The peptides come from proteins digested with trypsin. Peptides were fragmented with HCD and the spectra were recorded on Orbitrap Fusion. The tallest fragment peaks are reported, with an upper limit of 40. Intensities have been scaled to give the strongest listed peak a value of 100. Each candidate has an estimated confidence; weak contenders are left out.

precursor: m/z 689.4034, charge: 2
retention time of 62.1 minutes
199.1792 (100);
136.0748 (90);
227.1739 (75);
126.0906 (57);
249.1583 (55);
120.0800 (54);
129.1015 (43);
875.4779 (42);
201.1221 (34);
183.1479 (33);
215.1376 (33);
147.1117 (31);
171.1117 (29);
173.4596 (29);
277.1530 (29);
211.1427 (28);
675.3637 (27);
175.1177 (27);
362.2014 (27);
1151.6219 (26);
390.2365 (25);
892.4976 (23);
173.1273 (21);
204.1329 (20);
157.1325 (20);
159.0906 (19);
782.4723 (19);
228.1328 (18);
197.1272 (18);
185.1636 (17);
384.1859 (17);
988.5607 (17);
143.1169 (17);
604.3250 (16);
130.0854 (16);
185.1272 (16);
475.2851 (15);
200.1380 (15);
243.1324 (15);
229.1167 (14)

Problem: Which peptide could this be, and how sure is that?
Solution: IIYLSLAEINTK
Confidence in the match: 99%
Runners-up: n/a

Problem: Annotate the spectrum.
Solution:
129.1015 → y1-H2O+
130.0854 → y1-NH3+
136.0748 → immonium Y
147.1117 → y1+
157.1325 → internal LA-CO
173.1273 → internal LS-CO
185.1272 → internal LA
199.1792 → a2+
200.1380 → internal IN-CO
201.1221 → internal LS
215.1376 → internal EI-CO
227.1739 → b2+
228.1328 → internal IN
243.1324 → internal EI
249.1583 → internal IY-CO
277.1530 → internal IY
362.2014 → y3+
390.2365 → b3+
475.2851 → y4+
604.3250 → y5+
675.3637 → y6+
875.4779 → y8+
988.5607 → y9+
1151.6219 → y10+